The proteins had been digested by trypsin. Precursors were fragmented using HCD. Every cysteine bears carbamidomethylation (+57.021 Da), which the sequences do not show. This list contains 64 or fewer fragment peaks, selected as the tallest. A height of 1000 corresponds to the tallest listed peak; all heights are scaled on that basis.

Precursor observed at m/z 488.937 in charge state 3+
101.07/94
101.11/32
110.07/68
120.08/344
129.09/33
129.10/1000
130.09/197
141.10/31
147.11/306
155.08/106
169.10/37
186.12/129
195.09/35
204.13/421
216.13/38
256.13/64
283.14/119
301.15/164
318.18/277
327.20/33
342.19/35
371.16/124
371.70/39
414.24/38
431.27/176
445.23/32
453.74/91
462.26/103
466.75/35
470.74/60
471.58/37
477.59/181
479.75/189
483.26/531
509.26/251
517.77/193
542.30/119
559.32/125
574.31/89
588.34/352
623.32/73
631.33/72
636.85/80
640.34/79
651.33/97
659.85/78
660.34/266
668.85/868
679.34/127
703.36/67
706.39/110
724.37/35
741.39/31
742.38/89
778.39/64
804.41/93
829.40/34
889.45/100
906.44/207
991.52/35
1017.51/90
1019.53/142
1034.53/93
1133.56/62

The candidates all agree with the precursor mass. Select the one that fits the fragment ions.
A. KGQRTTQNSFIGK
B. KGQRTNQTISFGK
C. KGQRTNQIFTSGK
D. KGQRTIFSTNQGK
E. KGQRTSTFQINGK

Best fit: E
Matched b and y fragment ions: 7 for A, 7 for B, 7 for C, 7 for D and 16 for E.

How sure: firm
Matched peaks: Q immonium (101.07); a1 (101.11); F immonium (120.08); y1-18 (129.10); y1-17 (130.09); y1 (147.11); b2-17 (169.10); b2 (186.12); y2 (204.13); y4(2+) (216.13); y3-17 (301.15); y3 (318.18); int. GQR (342.19); b7-17(2+) (371.70); y4-17 (414.24); y4 (431.27); b8-17(2+) (445.23); b8(2+) (453.74); parent-17(3+) (483.26); b9-17(2+) (509.26); b9(2+) (517.77); y5-17 (542.30); y5 (559.32); b10(2+) (574.31); b11(2+) (631.33); y11(2+) (640.34); b12-17(2+) (651.33); b12(2+) (659.85); y12-17(2+) (660.34); y12(2+) (668.85); y6 (706.39); b7-18 (741.39); b7-17 (742.38); b8-17 (889.45); b9-17 (1017.51); b9 (1034.53)